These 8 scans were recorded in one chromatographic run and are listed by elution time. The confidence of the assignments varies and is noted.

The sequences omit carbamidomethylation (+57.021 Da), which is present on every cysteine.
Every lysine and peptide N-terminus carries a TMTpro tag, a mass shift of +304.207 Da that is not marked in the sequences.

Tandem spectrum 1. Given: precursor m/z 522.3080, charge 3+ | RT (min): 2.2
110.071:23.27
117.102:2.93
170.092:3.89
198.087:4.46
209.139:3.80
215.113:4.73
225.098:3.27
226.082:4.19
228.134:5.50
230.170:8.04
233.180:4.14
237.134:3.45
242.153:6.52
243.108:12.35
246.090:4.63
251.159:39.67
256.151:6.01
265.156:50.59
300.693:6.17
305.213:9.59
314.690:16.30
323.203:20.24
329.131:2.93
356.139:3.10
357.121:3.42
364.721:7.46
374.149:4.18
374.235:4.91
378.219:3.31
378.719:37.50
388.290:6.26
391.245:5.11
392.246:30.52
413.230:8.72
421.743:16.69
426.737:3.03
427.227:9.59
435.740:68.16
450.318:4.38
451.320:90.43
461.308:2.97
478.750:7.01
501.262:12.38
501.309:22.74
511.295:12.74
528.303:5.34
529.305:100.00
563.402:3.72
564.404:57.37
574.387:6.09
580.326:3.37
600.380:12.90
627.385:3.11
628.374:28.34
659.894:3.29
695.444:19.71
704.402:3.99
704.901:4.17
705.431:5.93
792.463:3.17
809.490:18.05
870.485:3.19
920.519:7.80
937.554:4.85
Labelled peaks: 451.320 y1 +K; 564.404 y2 +I; 695.444 y3 +M; 809.490 y4 +N; 937.554 y5 +Q; 392.246 b1 +S; 529.305 b2 +H; 265.156 b2++; 628.374 b3 +V; 314.690 b3++; 378.719 b4++ +Q; 435.740 b5++ +N; 501.262 b6++ +M; 792.463 y4-NH3; 920.519 y5-NH3; 511.295 b2-H2O; 256.151 b2-H2O++; 426.737 b5-H2O++; 427.227 b5-NH3++; 501.309 a2; 600.380 a3; 209.139 int HV-CO; 215.113 int QN-CO; 228.134 int VQ; 237.134 int HV; 243.108 int QN; 246.090 int NM; 374.149 int QNM; 110.071 Imm-H; 305.213 tag ion
Putative peptide: SHVQNMIK [near certain]
Calculated monoisotopic mass: 1563.9052 Da
Precursor mass error: -2.0 ppm
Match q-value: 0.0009
Peptide ends: one end was not made by the enzyme

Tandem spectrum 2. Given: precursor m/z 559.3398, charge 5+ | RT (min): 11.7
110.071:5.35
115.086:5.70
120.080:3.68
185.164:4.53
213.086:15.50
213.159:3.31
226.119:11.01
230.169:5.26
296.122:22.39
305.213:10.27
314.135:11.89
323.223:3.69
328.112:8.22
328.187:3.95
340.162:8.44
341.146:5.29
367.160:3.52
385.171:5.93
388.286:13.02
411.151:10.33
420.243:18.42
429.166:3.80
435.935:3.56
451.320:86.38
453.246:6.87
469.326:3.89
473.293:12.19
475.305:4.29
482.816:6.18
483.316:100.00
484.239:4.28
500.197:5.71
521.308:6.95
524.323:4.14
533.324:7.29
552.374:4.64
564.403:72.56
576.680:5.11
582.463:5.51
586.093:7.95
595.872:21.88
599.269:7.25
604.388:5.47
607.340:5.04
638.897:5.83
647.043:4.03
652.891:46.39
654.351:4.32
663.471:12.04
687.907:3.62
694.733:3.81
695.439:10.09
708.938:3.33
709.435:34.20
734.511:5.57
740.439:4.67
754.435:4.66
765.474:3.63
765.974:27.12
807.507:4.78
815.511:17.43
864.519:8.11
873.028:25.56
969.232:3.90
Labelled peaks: 451.320 y1 +K; 564.403 y2 +L; 663.471 y3 +V; 734.511 y4 +A; 524.323 y7++ +PDT; 687.907 y10++ +LVD; 420.243 b1 +D; 533.324 b2 +I; 483.316 b3++ +K; 595.872 b5++ +PQ; 652.891 b6++ +N; 709.435 b7++ +L; 765.974 b8++ +L; 815.511 b9++ +V; 873.028 b10++ +D; 864.519 b10-NH3++; 185.164 int LV-CO; 213.086 int DP; 213.159 int LV; 226.119 int PQ; 296.122 int PDT-H2O; 314.135 int PDT; 328.112 int DPD; 328.187 int LVD; 340.162 int PQN; 385.171 int PDTA; 453.246 int PQNL; 484.239 int PDTAV; 305.213 tag ion
Putative peptide: DIKPQNLLVDPDTAVLK picked at isotope +1 [near certain]
Calculated monoisotopic mass: 2790.6677 Da
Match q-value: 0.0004

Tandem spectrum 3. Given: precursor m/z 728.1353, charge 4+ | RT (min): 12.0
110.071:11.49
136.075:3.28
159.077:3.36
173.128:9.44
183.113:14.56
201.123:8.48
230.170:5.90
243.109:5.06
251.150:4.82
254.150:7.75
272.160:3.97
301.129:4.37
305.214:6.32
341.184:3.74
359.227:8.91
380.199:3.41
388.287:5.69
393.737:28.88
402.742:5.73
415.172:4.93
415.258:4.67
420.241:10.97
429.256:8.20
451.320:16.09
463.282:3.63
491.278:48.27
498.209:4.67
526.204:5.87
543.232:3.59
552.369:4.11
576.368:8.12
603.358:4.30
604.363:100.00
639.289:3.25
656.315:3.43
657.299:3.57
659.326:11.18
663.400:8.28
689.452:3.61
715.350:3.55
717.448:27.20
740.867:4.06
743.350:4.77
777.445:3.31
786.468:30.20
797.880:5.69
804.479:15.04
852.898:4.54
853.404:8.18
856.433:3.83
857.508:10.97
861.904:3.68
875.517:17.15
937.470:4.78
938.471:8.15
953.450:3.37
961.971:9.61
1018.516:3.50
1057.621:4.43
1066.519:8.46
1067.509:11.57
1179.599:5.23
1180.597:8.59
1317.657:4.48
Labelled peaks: 451.320 y1 +K; 552.369 y2 +T; 663.400 y3 +E[-18.0106]; 777.445 y4 +N; 937.470 y5 +C; 1066.519 y6 +E; 1179.599 y7 +L; 420.241 b1 +D; 491.278 b2 +A; 604.363 b3 +L; 717.448 b4 +L; 804.479 b5 +S; 875.517 b6 +A; 852.898 y11-NH3++; 786.468 b5-H2O; 857.508 b6-H2O; 1057.621 b8-H2O; 463.282 a2; 576.368 a3; 689.452 a4; 159.077 int SA; 173.128 int LS-CO; 183.113 int LS-H2O; 201.123 int LS; 243.109 int QN; 251.150 int HL; 254.150 int LSA-H2O; 272.160 int LSA; 301.129 int YH; 415.172 int NYH; 543.232 int QNYH; 110.071 Imm-H; 136.075 Imm-Y; 305.214 tag ion; 853.404 y11-NH3++ 13C
Putative peptide: DALLSALSIQNYHLECNE[-18.0106]TK [likely]; or DALLSALSIQNYHLECNET[-18.0106]K [long shot]

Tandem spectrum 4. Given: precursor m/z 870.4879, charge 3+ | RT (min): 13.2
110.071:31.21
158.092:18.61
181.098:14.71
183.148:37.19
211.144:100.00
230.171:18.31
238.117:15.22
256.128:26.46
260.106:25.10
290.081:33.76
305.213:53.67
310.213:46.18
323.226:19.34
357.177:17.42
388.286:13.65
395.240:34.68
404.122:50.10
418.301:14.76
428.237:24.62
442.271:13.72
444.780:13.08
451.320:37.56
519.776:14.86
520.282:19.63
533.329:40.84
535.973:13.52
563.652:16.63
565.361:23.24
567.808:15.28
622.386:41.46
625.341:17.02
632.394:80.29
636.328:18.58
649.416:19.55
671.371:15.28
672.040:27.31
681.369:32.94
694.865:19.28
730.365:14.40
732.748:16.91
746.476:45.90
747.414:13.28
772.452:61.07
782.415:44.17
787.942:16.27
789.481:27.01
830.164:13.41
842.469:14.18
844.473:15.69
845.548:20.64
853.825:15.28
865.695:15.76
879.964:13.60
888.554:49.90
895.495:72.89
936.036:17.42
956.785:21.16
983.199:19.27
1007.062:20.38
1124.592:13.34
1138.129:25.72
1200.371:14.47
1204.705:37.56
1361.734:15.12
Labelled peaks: 451.320 y1 +K; 565.361 y2 +N; 622.386 y3 +G; 782.415 y4 +C; 895.495 y5 +L; 1204.705 y8 +PIV; 533.329 b2 +DL; 632.394 b3 +V; 310.213 int PIV; 305.213 tag ion
Putative peptide: DLVRVCEN[+0.9840]IPIVLCGNK picked at isotope +1 [likely]; or DLVRVCENIPIVLCGNK picked at isotope +2 [long shot]

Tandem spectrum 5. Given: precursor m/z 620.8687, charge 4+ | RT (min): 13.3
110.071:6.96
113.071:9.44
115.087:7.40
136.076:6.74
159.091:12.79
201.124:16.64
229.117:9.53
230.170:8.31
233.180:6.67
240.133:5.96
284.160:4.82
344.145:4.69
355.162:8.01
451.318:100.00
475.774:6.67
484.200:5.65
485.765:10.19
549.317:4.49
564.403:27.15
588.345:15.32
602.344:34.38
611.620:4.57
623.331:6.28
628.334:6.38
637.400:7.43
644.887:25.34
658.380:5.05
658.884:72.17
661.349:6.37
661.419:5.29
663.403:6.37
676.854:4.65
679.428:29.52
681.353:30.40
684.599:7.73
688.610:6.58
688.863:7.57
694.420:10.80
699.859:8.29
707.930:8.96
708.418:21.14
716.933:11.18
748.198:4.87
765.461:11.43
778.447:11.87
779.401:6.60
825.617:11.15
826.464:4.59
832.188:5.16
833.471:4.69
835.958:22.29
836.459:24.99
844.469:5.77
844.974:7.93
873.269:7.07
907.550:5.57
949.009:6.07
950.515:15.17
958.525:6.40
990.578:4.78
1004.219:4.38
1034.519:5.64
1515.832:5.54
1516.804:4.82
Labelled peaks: 451.318 y1 +K; 564.403 y2 +L; 679.428 y3 +D; 907.550 y5 +DL; 681.353 b3 +NFD; 475.774 b5++ +LR; 602.344 b8++ +PGV; 658.884 b9++ +I; 708.418 b10++ +V; 661.419 y3-H2O; 707.930 y10-NH3++; 201.124 int DL-CO; 229.117 int DL; 344.145 int DLD
Putative peptide: NFDLRPGVIVRDLDLK picked at isotope +2 [very likely]
Calculated monoisotopic mass: 2477.4615 Da
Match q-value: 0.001

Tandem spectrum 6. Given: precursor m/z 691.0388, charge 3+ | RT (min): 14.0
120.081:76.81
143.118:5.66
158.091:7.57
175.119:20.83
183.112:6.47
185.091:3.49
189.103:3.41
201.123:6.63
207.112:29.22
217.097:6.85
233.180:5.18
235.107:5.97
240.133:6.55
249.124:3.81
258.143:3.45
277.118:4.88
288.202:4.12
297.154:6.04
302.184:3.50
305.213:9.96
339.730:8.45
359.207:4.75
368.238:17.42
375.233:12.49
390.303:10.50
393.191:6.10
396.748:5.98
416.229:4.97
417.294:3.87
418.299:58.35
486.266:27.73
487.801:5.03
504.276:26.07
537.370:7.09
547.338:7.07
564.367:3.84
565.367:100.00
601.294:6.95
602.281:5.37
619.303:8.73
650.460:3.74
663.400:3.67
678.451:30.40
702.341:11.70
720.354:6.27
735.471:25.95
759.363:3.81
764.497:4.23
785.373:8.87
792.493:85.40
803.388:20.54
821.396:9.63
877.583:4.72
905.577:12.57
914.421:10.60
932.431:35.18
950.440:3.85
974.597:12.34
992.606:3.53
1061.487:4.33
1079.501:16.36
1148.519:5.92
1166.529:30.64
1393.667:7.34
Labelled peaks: -
Putative peptide: unidentified

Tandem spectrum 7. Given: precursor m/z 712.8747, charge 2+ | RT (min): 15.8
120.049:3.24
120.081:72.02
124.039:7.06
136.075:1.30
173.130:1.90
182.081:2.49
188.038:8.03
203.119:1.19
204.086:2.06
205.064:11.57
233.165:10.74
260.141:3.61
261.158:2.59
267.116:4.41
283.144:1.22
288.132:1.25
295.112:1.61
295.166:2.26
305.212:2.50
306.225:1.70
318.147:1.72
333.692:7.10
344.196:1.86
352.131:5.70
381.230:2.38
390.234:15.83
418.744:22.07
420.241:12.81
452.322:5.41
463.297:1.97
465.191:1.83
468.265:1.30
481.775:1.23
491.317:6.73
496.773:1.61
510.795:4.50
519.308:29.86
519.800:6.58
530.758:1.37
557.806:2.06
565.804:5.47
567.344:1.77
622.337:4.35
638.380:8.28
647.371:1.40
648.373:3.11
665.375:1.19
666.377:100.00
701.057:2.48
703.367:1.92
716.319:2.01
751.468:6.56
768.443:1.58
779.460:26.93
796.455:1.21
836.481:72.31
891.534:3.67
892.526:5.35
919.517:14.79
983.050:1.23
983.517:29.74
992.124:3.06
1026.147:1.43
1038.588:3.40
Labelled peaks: 182.081 y1 +Y; 295.166 y2 +L; 420.241 b1 +D; 519.308 b2 +V; 666.377 b3 +F; 779.460 b4 +L; 836.481 b5 +G; 983.517 b6 +M[+15.9949]; 919.517 b6-CH4SO; 491.317 a2; 638.380 a3; 751.468 a4; 205.064 int GM[+15.9949]; 233.165 int FL-CO; 261.158 int FL; 267.116 int M[+15.9949]F-CO; 295.112 int M[+15.9949]F; 318.147 int LGM[+15.9949]; 352.131 int GM[+15.9949]F; 120.081 Imm-F; 136.075 Imm-Y; 305.212 tag ion
Putative peptide: DVFLGM[+15.9949]FLY [near certain]
Calculated monoisotopic mass: 1423.7382 Da
Precursor mass error: -2.4 ppm
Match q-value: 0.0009
Peptide ends: one end was not made by the enzyme

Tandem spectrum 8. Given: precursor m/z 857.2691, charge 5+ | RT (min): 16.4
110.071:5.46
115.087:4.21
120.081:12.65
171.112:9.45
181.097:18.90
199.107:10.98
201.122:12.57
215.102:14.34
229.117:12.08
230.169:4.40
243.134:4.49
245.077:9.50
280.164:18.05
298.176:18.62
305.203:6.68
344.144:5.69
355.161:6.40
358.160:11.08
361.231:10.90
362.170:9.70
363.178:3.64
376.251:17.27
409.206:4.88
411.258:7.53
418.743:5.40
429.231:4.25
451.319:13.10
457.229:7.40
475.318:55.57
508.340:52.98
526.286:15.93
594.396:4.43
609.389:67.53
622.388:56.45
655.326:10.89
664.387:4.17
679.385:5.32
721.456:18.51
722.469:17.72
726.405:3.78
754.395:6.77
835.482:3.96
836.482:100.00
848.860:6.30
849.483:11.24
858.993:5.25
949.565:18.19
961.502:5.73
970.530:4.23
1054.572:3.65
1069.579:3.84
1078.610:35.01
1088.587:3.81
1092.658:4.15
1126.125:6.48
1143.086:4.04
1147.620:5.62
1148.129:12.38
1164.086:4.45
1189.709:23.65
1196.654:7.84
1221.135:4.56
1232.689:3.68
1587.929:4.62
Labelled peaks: 451.319 y1 +K; 508.340 y2 +G; 609.389 y3 +T; 722.469 y4 +I; 1092.658 y7 +EQL; 1189.709 y8 +P; 1147.620 y17++; 376.251 b1 +A; 475.318 b2 +V; 622.388 b3 +F; 721.456 b4 +V; 836.482 b5 +D; 949.565 b6 +L; 1078.610 b7 +E; 849.483 y12-H2O++; 1088.587 y16-NH3++; 594.396 a3; 171.112 int PT-CO; 181.097 int PT-H2O; 199.107 int PT; 201.122 int TV; 215.102 int VD; 229.117 int DL; 243.134 int LE; 245.077 int DE; 280.164 int PTV-H2O; 298.176 int PTV; 344.144 int DEV; 355.161 int PEQ; 358.160 int DLE; 362.170 int FVD; 411.258 int PTVI; 429.231 int TVID; 457.229 int VDLE; 526.286 int PTVID; 655.326 int PTVIDE; 110.071 Imm-H; 120.081 Imm-F; 1148.129 y17++ 13C
Putative peptide: AVFVDLEPTVIDEVRTGTYRQ[+0.9840]LFHPEQLITGK picked at isotope +1 [likely]; or AVFVDLEPTVIDEVRTGTYRQLFHPEQLITGK picked at isotope +2 [long shot]

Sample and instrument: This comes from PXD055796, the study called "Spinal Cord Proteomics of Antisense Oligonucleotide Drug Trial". The sample is from Homo sapiens. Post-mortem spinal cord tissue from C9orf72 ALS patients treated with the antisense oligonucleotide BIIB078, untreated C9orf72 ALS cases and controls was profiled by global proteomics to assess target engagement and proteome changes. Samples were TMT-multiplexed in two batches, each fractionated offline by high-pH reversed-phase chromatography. Recorded for this sample: run type: fraction series; material: spinal cord tissue; extract: high-pH reversed-phase peptide fraction; fraction: 06. The protein sample was treated with trypsin for digestion. Instrument: Orbitrap Astral (fragmentation by HCD).